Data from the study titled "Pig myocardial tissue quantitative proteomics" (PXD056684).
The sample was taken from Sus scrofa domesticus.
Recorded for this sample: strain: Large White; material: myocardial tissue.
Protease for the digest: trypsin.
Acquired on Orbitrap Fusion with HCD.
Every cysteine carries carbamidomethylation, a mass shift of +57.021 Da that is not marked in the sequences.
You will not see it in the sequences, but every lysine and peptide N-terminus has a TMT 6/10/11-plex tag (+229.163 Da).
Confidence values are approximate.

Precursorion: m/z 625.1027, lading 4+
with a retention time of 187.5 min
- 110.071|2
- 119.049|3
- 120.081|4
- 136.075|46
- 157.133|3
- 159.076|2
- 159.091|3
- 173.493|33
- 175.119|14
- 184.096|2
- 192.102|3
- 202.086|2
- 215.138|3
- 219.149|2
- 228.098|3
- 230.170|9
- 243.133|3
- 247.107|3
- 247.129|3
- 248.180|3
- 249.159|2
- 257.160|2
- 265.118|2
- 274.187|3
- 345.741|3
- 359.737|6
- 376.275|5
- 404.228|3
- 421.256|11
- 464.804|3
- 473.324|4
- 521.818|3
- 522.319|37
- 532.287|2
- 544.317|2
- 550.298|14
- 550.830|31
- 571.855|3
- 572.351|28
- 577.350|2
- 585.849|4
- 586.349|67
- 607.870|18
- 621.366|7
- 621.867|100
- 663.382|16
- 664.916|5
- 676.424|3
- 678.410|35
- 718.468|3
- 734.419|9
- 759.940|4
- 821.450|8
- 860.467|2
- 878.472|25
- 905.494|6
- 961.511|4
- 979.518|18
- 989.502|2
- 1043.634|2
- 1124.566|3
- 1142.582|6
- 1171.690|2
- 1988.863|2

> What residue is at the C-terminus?
Arginine, symbol R.

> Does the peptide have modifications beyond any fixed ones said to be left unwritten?
None.

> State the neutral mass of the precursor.
It is 2496.382 Da, since (m/z − 1.00728) × 4 gives that value.

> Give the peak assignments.
175.119 y1+ | 274.187 y2+ | 421.256 y3+ | 550.298 y4+ | 663.382 y5+ | 734.419 y6+ | 821.450 y7+ | 878.472 y8+ | 979.518 y9+ | 1142.582 y10+ | 718.468 b2+ | 359.737 b2++ | 464.804 b4++ | 1043.634 b5+ | 522.319 b5++ | 550.830 b6++ | 1171.690 b7+ | 586.349 b7++ | 621.867 b8++ | 678.410 b9++ | 759.940 b10++ | 257.160 y2-NH3+ | 404.228 y3-NH3+ | 532.287 y4-H2O+ | 860.467 y8-H2O+ | 961.511 y9-H2O+ | 1124.566 y10-H2O+ | 159.076 int. TG | 215.138 int. LE-CO | 243.133 int. LE | 247.107 int. YT-H2O | 265.118 int. YT | 120.081 imm(F) | 136.075 imm(Y) | 230.170 intact tag

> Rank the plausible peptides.
* MKPLDGAALYTGSALEFVR	0.99

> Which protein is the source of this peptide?
Collagen alpha-3(VI) chain (COL6A3, A0A8D0XST9), residues 514 to 532 (not unique: other genes encoding it, 97).

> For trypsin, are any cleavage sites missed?
Zero missed sites.

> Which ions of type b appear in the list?
b2, b4, b5, b6, b7, b8, b9 and b10.